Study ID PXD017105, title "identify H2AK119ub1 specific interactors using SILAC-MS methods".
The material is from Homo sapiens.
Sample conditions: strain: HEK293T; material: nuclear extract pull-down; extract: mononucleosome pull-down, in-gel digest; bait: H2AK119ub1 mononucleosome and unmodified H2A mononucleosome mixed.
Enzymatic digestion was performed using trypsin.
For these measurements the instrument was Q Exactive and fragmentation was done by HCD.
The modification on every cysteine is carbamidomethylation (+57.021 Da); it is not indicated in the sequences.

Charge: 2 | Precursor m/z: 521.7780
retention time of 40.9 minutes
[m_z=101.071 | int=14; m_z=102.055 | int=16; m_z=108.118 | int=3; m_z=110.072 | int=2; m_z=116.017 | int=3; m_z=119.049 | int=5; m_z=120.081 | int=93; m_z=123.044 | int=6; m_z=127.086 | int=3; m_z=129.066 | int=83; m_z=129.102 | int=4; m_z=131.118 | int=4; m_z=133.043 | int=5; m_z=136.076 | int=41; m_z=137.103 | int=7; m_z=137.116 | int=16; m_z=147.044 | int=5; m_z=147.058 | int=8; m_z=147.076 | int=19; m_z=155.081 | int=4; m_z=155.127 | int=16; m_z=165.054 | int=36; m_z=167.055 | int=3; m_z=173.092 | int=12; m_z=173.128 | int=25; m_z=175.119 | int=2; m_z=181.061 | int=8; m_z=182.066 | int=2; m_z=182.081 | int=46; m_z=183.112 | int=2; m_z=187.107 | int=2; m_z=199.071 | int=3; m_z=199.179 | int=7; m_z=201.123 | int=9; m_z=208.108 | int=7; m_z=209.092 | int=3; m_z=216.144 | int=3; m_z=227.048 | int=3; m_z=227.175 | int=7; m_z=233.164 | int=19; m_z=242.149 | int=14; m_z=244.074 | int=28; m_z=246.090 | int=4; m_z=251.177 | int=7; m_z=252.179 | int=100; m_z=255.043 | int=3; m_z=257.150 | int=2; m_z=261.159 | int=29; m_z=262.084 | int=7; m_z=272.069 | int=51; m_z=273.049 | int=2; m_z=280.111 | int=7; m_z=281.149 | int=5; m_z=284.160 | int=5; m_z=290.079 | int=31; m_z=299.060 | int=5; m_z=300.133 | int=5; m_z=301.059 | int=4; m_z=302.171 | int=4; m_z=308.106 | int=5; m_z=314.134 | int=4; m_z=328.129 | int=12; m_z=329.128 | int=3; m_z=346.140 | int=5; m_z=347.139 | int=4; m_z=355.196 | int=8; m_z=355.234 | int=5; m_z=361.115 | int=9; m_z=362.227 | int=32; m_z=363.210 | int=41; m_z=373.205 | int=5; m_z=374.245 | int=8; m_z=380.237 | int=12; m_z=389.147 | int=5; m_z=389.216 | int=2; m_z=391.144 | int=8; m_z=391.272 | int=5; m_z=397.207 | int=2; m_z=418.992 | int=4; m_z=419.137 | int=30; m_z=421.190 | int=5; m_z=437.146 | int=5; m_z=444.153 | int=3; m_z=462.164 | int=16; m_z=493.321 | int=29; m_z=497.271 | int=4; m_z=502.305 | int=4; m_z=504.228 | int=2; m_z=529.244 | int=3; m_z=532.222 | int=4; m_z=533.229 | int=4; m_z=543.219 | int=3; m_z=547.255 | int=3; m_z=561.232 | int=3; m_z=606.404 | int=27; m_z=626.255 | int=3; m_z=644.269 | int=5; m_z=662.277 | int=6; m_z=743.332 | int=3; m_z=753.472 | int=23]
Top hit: ECFLIQPK[+8.0142] (99%)
Modified residues: a heavy SILAC label on K8; Organism: Homo sapiens; Observed mass: 1041.541 Da
Fragment ions: 101.071 Imm-Q | 102.055 a1 | 120.081 Imm-F | 133.043 Imm-C(cam) | 137.116 y1-H2O | 155.127 y1 | 252.179 y2 | 262.084 a2 | 272.069 b2-H2O | 290.079 b2 | 355.234 int. LIQ | 362.227 y3-H2O | 363.210 y3-NH3 | 374.245 int. FLI | 380.237 y3 | 419.137 b3-H2O | 421.190 int. CFL | 437.146 b3 | 493.321 y4 | 532.222 b4-H2O | 606.404 y5 | 753.472 y6